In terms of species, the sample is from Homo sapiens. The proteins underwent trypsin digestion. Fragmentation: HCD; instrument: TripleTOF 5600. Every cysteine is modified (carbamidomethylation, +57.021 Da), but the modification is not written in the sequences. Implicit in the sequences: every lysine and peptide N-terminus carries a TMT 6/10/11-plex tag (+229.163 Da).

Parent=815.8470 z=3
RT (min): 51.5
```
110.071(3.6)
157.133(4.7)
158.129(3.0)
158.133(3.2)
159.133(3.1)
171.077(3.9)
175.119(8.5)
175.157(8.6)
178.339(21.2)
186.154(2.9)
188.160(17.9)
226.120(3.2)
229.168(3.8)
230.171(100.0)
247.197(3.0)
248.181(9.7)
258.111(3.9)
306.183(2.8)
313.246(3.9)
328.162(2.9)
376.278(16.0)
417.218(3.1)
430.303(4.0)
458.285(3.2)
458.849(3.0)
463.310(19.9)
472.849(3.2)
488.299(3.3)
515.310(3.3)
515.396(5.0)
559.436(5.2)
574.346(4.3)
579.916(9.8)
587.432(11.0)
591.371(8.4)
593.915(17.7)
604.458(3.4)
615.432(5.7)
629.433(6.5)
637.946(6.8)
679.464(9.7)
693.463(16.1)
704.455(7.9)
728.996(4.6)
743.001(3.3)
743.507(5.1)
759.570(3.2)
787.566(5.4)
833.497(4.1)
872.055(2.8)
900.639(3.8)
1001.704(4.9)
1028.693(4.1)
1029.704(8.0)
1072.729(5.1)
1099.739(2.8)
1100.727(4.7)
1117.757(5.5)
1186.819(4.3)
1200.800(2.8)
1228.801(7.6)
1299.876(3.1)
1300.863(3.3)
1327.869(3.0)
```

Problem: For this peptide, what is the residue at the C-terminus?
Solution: Lysine, K.

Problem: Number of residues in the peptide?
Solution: The peptide has 13 residues.

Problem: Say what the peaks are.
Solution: tag ion 230.171, y2+ 463.310, b4++ 593.915, b6++ 693.463, y1+ 376.278, b1+ 587.432, y3+ 591.371, y4+ 704.455, b5++ 629.433, a1+ 559.436, b7++ 13C 743.507, y3-NH3+ 574.346, b4+ 1186.819, y5+ 833.497, b7++ 743.001, b2++ 472.849

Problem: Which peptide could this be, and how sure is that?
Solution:
#1 KKLEAQVQELQSK - 99%

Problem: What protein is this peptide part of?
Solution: Myosin-11 (MYH11, P35749), residues 1255 to 1267.

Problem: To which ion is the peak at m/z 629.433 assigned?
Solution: It is b5++ at m/z 629.433: the first 5 residues (KKLEA), charge 2+.

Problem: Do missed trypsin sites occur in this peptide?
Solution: Missed cleavage count: 2; located after K1 and K2.

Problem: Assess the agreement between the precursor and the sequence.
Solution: By calculation the m/z is 815.8452, which means an error of +2.2 ppm.